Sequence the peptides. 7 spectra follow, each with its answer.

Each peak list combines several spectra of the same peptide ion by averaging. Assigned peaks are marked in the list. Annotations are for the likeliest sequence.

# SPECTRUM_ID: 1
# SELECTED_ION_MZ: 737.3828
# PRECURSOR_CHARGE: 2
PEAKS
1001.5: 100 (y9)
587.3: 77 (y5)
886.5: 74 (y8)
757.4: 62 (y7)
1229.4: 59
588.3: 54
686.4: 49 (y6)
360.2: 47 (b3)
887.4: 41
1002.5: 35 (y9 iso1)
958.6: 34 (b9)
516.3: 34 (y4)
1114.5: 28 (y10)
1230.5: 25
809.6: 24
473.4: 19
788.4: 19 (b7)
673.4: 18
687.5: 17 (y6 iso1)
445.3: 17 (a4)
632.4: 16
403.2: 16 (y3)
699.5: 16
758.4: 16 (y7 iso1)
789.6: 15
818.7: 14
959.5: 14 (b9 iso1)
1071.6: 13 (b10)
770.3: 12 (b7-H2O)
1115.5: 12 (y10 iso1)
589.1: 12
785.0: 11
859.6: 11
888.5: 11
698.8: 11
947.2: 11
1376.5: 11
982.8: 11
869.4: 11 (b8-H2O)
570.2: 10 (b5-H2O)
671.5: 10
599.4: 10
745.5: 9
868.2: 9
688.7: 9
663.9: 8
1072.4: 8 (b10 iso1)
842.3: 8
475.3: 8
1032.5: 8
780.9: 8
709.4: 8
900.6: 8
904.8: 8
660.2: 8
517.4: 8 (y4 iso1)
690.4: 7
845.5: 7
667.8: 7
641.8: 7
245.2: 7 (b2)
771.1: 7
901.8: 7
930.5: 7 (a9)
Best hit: PFDIDEAVALVER
Conf.: very high

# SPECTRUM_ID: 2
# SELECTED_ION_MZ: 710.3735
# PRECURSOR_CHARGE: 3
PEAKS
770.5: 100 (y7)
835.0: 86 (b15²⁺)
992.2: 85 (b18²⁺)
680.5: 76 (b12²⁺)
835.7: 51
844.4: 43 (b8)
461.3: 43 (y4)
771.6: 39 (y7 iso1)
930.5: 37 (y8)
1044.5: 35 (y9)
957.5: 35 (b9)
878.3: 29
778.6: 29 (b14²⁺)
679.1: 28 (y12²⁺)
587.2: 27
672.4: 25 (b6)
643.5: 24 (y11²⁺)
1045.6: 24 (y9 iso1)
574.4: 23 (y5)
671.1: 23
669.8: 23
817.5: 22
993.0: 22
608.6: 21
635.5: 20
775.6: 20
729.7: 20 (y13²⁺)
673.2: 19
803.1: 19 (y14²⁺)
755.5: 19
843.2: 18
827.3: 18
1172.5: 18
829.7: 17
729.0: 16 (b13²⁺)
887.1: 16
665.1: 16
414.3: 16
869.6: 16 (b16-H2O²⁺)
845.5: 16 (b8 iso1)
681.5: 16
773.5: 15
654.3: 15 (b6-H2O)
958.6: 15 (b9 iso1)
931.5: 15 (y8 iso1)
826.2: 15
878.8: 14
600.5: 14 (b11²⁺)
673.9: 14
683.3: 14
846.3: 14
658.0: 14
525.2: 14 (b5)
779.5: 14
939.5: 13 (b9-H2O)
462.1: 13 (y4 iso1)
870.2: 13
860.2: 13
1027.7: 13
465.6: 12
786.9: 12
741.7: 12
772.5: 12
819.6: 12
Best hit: QDAPLFTAIQNC[Carbamidomethyl]PVLSQVK
Conf.: very high

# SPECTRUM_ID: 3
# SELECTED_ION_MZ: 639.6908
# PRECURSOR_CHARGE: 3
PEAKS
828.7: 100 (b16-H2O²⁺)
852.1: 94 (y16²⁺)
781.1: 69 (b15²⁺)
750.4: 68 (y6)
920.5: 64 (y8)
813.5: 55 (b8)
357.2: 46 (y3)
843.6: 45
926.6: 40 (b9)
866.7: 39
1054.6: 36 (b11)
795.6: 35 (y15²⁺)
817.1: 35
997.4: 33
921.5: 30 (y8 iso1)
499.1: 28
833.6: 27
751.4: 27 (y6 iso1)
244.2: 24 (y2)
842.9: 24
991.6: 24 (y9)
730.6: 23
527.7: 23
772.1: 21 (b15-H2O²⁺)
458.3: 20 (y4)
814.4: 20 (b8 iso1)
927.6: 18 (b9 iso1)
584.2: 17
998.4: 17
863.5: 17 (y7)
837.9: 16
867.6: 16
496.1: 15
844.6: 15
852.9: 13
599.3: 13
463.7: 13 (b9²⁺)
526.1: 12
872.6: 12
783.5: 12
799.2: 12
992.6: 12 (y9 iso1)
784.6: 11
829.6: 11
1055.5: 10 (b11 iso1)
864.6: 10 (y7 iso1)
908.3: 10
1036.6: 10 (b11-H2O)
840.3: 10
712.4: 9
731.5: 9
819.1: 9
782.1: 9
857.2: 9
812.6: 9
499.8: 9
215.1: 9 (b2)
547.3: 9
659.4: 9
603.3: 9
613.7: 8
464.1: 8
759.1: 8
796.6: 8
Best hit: TLILDDAAIAGLEYTLPK
Conf.: very high

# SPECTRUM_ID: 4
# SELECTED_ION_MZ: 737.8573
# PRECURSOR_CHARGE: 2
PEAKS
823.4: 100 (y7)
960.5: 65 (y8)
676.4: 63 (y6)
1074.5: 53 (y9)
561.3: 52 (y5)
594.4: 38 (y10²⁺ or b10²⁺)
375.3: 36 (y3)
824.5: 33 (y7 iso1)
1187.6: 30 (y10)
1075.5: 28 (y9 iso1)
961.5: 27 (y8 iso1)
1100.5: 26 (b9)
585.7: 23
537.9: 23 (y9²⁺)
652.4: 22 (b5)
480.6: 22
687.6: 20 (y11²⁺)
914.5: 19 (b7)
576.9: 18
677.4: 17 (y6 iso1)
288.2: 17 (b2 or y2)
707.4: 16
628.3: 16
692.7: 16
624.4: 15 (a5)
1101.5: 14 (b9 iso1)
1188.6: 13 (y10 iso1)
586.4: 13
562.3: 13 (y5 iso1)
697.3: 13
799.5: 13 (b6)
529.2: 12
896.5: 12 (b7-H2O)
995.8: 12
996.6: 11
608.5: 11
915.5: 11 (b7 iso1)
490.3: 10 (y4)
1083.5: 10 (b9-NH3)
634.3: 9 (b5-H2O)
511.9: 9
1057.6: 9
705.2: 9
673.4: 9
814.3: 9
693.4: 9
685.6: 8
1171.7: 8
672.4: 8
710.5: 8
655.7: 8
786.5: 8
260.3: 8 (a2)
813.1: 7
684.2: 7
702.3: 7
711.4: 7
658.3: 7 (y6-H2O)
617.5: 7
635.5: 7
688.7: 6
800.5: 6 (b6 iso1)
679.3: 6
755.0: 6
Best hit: TWLNHFDADSLR
Conf.: very high

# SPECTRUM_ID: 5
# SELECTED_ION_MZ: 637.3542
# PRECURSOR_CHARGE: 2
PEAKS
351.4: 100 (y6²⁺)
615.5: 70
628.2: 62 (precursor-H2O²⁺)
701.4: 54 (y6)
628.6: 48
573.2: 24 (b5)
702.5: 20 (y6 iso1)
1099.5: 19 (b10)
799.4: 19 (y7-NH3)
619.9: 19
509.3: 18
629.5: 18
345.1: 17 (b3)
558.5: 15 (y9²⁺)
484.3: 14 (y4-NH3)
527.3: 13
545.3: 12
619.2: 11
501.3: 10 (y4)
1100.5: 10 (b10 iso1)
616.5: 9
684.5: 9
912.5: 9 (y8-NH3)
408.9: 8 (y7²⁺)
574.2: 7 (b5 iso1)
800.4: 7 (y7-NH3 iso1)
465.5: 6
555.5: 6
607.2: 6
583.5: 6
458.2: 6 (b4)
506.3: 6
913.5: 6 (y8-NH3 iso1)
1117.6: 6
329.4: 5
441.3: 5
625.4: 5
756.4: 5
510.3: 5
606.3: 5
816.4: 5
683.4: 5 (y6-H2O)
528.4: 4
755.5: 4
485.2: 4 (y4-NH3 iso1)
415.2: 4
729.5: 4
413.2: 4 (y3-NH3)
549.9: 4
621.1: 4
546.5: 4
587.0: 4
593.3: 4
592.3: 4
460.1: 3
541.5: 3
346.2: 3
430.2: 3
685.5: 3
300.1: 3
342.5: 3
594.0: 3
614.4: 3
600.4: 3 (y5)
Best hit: TGWLDTVAVRR
Conf.: very high

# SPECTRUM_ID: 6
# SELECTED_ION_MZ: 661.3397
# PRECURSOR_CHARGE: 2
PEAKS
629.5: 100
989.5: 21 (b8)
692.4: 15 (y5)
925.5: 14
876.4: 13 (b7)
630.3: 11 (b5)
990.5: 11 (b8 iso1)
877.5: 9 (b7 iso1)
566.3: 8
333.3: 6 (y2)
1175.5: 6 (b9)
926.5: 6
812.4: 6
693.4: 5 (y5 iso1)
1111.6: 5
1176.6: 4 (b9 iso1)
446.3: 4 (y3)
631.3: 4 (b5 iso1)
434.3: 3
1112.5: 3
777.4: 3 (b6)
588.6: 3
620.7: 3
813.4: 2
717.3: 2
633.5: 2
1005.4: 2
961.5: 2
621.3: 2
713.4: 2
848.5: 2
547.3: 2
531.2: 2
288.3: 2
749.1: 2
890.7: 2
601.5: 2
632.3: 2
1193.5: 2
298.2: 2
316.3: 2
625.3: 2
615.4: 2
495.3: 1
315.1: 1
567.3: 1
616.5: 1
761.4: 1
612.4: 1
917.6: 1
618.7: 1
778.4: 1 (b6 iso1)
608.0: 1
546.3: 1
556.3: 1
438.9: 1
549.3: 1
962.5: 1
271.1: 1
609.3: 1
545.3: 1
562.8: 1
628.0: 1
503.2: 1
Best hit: RNPM[Oxidation]DFVLWK
Conf.: very high

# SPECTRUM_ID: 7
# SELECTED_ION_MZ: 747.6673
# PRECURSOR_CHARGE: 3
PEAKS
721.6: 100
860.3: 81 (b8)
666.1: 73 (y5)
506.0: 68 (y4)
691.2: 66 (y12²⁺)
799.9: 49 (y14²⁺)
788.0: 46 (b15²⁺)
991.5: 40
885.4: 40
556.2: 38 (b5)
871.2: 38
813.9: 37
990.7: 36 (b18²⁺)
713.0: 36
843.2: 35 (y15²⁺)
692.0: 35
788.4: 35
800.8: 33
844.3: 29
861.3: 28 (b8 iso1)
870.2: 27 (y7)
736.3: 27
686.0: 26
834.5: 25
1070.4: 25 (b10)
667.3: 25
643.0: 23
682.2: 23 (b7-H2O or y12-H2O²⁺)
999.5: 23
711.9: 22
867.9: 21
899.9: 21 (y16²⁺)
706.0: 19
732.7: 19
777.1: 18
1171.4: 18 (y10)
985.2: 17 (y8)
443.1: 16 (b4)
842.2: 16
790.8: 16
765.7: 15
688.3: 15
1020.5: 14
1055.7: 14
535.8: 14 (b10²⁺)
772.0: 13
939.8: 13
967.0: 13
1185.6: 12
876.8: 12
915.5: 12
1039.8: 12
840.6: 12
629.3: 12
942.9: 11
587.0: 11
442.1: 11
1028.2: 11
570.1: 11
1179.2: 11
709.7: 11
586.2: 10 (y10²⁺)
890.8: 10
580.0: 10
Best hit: VTLELSGC[Carbamidomethyl]PIDADGFC[Carbamidomethyl]PM[Oxidation]DK
Conf.: very high

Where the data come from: Organism of origin: Escherichia coli. Fragmentation technique: CID. Fragments were measured at unit resolution, so match them within 0.5 m/z.